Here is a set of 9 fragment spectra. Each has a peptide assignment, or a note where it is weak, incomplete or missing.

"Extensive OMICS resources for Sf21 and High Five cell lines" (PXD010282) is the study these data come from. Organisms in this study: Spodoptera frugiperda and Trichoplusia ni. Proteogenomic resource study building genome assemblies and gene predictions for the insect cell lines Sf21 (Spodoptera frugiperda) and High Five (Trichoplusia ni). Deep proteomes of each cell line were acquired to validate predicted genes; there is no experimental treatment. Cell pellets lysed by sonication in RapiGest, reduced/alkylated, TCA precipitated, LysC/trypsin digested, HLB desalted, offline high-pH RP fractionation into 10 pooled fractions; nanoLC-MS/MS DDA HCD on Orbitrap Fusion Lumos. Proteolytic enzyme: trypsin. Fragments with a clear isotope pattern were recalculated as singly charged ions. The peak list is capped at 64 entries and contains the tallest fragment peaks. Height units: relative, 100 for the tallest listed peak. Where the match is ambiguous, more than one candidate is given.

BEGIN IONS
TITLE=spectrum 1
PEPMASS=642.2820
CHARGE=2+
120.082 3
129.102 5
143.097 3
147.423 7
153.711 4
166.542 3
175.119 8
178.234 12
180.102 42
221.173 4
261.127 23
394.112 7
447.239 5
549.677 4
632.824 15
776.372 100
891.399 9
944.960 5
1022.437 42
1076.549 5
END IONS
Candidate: unassigned
Observed mass: 1282.549 Da

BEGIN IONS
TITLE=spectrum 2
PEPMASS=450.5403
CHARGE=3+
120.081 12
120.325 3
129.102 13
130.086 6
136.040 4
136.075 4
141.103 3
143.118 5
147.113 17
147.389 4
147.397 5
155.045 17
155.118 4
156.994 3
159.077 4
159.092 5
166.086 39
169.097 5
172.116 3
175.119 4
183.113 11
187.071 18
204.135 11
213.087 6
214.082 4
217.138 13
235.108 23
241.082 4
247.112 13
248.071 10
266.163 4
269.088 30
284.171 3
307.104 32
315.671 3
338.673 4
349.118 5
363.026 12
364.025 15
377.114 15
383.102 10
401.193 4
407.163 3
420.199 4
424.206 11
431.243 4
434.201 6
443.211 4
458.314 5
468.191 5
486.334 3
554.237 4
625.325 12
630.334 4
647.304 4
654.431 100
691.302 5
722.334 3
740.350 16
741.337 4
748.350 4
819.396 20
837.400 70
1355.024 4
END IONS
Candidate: unknown
Observed mass: 1348.599 Da

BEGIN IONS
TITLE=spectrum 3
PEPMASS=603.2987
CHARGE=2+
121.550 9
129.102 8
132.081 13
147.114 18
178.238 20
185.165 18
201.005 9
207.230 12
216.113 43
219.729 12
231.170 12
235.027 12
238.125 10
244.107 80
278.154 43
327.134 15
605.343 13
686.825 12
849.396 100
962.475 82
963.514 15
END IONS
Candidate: GWLDENTSRK
Match probability: 80%
Other contenders: something unlisted, probability 20%
Observed mass: 1204.583 Da
Annotation: y1 147.114; y5 605.343; y7 849.396; y8 962.475; b2 244.107; y1-H2O 129.102; a2 216.113

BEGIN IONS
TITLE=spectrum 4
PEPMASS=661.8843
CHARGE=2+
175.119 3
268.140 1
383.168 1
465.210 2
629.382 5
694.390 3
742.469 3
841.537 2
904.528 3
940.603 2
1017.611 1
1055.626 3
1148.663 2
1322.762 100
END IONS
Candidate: not identified
Observed mass: 1321.754 Da

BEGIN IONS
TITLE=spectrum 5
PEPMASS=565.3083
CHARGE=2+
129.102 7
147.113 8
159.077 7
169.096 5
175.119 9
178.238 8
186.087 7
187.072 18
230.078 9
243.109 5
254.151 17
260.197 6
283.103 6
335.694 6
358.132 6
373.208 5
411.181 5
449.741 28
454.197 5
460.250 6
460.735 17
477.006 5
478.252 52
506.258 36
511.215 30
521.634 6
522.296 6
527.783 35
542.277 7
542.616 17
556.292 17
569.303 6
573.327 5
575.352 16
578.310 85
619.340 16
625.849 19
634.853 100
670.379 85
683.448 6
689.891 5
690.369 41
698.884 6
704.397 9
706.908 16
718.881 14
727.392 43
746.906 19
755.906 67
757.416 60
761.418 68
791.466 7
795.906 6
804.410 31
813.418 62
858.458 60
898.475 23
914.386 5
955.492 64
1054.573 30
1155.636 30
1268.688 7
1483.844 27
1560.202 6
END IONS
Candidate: ASLTSPPTDIK
Match probability: 95%
Other contenders: none
Precursor error: -0.5 ppm
Explained intensity: 19%
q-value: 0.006
Organism: Trichoplusia ni
Observed mass: 1128.602 Da
Annotation: y1 147.113; y2 260.197; y5 573.327; y6 670.379; y6^2 335.694; y7 757.416; y8 858.458; b2 159.077; b4 373.208; y1-H2O 129.102; b3-H2O 254.151

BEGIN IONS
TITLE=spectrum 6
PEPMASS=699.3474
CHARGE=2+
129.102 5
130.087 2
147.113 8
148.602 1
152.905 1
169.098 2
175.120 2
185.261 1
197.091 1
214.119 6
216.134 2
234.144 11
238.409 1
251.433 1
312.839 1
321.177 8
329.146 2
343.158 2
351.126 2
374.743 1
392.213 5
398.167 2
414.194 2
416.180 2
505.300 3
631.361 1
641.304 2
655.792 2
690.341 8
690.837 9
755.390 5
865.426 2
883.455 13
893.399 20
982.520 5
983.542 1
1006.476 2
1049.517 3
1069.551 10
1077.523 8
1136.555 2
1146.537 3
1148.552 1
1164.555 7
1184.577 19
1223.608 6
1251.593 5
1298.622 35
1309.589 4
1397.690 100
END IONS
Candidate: unassigned
Observed mass: 1396.680 Da

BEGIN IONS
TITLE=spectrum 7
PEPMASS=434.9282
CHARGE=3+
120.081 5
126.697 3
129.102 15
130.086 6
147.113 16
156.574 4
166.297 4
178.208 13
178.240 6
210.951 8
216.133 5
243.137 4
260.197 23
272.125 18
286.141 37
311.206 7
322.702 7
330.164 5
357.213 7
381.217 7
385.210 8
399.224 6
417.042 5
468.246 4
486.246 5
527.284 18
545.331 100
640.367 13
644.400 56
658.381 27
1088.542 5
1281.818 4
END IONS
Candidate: not identified
Observed mass: 1301.763 Da

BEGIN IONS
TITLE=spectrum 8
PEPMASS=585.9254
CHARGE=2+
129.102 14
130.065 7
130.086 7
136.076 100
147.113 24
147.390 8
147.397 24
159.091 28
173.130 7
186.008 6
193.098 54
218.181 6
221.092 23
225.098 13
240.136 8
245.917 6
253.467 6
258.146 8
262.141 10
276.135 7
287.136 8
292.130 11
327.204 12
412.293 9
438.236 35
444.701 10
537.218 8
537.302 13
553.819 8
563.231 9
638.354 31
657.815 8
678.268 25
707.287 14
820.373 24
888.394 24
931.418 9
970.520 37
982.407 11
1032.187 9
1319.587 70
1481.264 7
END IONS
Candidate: no confident match
Observed mass: 1169.836 Da

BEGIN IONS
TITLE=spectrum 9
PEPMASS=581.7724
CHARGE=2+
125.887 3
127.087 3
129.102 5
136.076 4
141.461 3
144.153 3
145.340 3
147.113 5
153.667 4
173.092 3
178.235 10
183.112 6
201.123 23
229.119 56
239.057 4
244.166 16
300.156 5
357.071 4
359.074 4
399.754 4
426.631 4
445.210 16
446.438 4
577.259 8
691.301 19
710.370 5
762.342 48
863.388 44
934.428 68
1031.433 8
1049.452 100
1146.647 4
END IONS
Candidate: no reliable match
Observed mass: 1161.530 Da